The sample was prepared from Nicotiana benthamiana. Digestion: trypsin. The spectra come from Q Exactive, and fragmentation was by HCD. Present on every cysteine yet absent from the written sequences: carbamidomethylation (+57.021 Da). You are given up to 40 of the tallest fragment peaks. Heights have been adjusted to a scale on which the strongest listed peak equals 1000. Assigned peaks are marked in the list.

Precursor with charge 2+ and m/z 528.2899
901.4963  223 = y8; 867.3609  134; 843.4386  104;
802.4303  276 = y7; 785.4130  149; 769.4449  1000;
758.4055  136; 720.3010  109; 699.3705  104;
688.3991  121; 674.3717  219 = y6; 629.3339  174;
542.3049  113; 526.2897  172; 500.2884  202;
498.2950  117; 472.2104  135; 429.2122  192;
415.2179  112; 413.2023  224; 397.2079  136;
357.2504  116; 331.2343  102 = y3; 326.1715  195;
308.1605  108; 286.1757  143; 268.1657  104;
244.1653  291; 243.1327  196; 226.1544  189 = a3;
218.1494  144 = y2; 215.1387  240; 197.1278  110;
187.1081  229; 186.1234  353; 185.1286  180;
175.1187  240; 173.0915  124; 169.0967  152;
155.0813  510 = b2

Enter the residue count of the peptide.
Residue count: 10.

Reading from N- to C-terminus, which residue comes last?
Lysine (K)

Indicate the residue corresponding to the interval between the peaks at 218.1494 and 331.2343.
Spacing 113.0849 -> leucine or isoleucine (L/I), residue mass 113.0841.

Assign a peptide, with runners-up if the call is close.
{"GPVQDEVIAK": "99%"}